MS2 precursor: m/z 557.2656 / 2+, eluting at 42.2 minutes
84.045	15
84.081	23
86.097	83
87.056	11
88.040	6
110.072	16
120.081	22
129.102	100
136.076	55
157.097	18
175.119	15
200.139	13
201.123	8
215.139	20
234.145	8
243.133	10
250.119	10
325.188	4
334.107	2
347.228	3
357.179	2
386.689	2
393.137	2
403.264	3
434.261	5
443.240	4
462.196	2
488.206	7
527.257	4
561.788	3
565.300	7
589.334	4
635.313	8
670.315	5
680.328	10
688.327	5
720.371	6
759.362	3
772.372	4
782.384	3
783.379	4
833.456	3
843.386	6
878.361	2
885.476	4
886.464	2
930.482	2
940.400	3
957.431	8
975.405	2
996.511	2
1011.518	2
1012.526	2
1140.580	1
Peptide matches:
- GVNYDMSLSK (confidence 99%)
Backbone bonds with an ion: 7 of 9; Precursor neutral mass: 1112.517 Da
Fragment matches:
84.045	15 = none
84.081	23 = immonium K-NH3
86.097	83 = immonium L/I
87.056	11 = immonium N
88.040	6 = immonium D
110.072	16 = none
120.081	22 = none
129.102	100 = a2
136.076	55 = immonium Y
157.097	18 = b2
175.119	15 = none
200.139	13 = none
201.123	8 = internal SL
215.139	20 = none
234.145	8 = y2
243.133	10 = none
250.119	10 = none
325.188	4 = none
334.107	2 = internal DMS
347.228	3 = y3
357.179	2 = none
386.689	2 = none
393.137	2 = internal NYD
403.264	3 = none
434.261	5 = y4
443.240	4 = none
462.196	2 = none
488.206	7 = none
527.257	4 = none
561.788	3 = none
565.300	7 = y5
589.334	4 = none
635.313	8 = none
670.315	5 = none
680.328	10 = y6
688.327	5 = none
720.371	6 = none
759.362	3 = none
772.372	4 = none
782.384	3 = none
783.379	4 = none
833.456	3 = none
843.386	6 = y7
878.361	2 = none
885.476	4 = none
886.464	2 = none
930.482	2 = none
940.400	3 = y8-NH3
957.431	8 = y8
975.405	2 = none
996.511	2 = none
1011.518	2 = none
1012.526	2 = none
1140.580	1 = none
Probably mixed in: SREDLSAQPVQTKFPAYER [z=4] - 175.119 (y1) | 488.206 (b4) | 635.313 (y5) | 688.327 (b6) | 759.362 (b7) | 782.384 (y6) | 1011.518 (y8)

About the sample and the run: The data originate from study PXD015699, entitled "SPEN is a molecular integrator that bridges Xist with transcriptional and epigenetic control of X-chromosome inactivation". Sample organism: Mus musculus. Sample details: material: nuclear extract; extract: GFP-trap immunoprecipitate. Digest: trypsin. Note that the data were acquired on Q Exactive HF-X with HCD fragmentation.